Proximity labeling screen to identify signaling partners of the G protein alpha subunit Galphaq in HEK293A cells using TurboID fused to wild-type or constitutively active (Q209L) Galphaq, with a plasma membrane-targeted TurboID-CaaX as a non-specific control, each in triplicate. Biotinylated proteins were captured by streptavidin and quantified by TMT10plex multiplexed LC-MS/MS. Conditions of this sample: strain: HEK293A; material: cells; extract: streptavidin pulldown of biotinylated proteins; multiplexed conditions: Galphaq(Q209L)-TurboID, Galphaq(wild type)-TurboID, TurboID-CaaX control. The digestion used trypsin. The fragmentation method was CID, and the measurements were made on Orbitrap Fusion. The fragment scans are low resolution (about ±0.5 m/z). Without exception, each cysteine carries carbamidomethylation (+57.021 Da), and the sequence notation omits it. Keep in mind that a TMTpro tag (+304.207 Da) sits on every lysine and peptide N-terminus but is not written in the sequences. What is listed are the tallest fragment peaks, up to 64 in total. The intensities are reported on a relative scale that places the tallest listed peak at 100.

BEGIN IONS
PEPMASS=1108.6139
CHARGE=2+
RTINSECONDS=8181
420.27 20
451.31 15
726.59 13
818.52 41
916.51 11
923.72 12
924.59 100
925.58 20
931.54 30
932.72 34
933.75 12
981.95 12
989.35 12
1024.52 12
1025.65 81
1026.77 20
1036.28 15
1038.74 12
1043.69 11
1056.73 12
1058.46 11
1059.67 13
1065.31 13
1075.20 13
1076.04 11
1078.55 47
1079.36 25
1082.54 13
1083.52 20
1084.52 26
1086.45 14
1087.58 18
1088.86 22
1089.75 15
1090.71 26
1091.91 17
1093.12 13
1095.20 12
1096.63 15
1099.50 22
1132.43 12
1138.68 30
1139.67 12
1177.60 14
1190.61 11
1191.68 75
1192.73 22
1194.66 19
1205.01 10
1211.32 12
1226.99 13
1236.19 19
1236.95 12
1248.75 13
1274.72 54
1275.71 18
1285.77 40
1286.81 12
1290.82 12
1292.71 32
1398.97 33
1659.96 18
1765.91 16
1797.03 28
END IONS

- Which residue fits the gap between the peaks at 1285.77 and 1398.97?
  The difference is 113.20, which corresponds to leucine or isoleucine (L/I), residue mass 113.08.

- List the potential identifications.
  DHGGFLFITPTFQK
Confidence: 0.99

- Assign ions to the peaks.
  [(420.27, "b(1)+"), (451.31, "y(1)+"), (726.59, "y(3)+"), (818.52, "b(5)+"), (924.59, "y(5)+"), (925.58, "y(5)+ iso1"), (931.54, "b(6)+"), (1025.65, "y(6)+"), (1026.77, "y(6)+ iso1"), (1078.55, "b(7)+"), (1079.36, "b(7)+ iso1"), (1099.50, "precursor-H2O++"), (1138.68, "y(7)+"), (1139.67, "y(7)+ iso1"), (1191.68, "b(8)+"), (1192.73, "b(8)+ iso1"), (1274.72, "b(9)-H2O+"), (1275.71, "b(9)-H2O+ iso1"), (1285.77, "y(8)+"), (1286.81, "y(8)+ iso1"), (1292.71, "b(9)+"), (1398.97, "y(9)+"), (1659.96, "y(12)+"), (1765.91, "b(13)+"), (1797.03, "y(13)+")]

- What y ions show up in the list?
  y1, y3, y5, y6, y7, y8, y9, y12 and y13.